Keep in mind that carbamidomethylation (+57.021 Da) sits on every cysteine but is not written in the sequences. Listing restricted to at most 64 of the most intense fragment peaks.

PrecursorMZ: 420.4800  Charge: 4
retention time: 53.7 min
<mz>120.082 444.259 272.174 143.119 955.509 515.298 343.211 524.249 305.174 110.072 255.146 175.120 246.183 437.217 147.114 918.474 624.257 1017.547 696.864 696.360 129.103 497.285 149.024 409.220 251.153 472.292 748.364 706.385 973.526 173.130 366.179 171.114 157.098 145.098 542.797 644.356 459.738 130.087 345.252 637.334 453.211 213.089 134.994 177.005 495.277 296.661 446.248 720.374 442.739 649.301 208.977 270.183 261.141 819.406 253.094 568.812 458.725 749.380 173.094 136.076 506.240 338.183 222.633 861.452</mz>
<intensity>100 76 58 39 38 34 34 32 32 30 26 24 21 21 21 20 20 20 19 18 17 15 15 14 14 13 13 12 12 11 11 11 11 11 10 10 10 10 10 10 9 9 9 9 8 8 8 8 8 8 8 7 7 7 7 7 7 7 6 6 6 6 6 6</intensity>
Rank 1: VGLADLHPDVFATAPR (near certain, 99%)
Monoisotopic mass: 1677.8839 Da
Mass error: +4.2 ppm
Ions assigned:
| m/z | ion |
|---|---|
| 110.072 | H immonium |
| 120.082 | F immonium |
| 129.103 | a2 |
| 143.119 | internal GL-28 |
| 145.098 | internal AT-28 |
| 157.098 | b2 |
| 171.114 | internal GL |
| 173.094 | internal AT |
| 175.120 | y1 |
| 213.089 | internal PD |
| 222.633 | y4(2+) |
| 251.153 | internal LH |
| 255.146 | y2-17 |
| 270.183 | b3 |
| 272.174 | y2 |
| 343.211 | y3 |
| 366.179 | internal DLH |
| 437.217 | internal ADLH |
| 444.259 | y4 |
| 459.738 | b9(2+) |
| 497.285 | y5-18 |
| 515.298 | y5 |
| 644.356 | y6-18 |
| 696.360 | y13-18(2+) |
| 696.864 | y13-18(2+) M+1 |
| 918.474 | b9 |
| 955.509 | y9-18 |
| 1017.547 | b10 |

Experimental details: Sample: Homo sapiens. Digest: trypsin. Fragment ions were generated by HCD.